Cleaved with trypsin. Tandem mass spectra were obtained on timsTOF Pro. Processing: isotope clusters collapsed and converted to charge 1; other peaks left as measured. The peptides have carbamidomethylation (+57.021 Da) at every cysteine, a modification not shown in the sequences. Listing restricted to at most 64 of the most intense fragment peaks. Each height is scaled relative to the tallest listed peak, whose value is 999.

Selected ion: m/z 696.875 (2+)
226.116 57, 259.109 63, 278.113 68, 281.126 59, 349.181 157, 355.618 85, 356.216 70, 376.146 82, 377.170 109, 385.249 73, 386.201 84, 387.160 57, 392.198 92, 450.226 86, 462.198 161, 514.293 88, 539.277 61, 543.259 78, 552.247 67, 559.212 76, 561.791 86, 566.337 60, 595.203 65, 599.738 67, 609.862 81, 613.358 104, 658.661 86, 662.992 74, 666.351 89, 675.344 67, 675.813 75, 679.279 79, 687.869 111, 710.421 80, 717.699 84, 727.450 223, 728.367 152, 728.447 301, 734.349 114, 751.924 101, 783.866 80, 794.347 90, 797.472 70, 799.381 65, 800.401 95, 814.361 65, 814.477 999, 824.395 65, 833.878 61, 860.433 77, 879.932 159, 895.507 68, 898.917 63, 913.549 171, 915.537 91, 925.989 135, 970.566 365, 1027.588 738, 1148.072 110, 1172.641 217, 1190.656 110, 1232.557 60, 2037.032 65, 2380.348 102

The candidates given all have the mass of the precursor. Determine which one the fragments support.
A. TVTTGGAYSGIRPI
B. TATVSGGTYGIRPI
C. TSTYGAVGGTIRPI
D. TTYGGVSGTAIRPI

D

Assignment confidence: 0.99
Fragment ions: y3 = 385.249; y7 = 727.450; y8 = 814.477; y9 = 913.549; y10 = 970.566; y11 = 1027.588; y11^2 = 514.293; y12 = 1190.656; b9 = 824.395; y7-17 = 710.421; y12-18 = 1172.641; b5-18 = 462.198; p-18^2 = 687.869; internal YGG = 278.113